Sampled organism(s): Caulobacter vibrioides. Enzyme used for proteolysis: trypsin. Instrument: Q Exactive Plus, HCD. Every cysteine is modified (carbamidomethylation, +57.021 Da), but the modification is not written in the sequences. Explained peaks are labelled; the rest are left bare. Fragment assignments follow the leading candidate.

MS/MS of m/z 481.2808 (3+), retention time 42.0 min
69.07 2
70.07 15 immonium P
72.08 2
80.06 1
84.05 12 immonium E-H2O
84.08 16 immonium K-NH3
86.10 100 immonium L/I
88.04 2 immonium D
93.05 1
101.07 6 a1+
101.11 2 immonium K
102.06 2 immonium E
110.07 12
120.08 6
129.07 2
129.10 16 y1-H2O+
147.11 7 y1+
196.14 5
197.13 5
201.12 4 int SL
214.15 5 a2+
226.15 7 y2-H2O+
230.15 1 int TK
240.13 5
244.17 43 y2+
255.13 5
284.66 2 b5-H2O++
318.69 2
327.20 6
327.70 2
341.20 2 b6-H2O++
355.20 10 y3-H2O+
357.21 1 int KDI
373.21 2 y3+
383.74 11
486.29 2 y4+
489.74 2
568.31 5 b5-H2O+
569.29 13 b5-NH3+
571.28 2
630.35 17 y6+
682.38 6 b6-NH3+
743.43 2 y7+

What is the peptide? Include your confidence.
QLTKDILGSLEPK
P(correct): 99%
Other contenders: none

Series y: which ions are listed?
y1, y2, y3, y4, y6 and y7.